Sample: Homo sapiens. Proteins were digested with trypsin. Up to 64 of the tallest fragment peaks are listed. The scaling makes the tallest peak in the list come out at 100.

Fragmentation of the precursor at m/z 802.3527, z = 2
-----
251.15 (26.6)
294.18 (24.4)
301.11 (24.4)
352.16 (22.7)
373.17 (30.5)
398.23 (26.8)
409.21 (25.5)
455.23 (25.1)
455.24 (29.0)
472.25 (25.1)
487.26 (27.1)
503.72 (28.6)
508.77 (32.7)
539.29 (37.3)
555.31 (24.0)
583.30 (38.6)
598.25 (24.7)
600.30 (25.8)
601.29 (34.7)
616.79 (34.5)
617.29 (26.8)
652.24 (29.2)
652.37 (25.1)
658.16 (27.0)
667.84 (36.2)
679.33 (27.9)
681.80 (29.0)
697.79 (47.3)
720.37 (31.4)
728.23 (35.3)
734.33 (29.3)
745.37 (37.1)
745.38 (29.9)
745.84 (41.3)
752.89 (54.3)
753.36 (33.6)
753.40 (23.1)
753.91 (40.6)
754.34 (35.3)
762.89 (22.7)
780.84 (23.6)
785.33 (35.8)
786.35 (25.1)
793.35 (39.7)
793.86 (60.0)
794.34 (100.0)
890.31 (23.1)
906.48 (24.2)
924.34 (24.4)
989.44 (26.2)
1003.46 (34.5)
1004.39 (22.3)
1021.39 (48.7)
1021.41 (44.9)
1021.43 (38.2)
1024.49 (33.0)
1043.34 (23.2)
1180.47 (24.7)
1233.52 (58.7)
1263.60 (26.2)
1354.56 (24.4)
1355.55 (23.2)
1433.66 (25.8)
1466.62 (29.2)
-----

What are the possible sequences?
HLFGQPNSAY(+79.97)DFK - almost certain, 98%

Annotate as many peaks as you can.
precursor-H2O++ 13C 793.86, y8 1021.41, precursor-H2O++ 793.35, b5 583.30, precursor-H3PO4++ 753.36, y4 652.24, y12 1466.62, b4 455.24, b2 251.15, y3 409.21, b10++ 598.25, y2 294.18, y7 924.34, y8-NH3 1004.39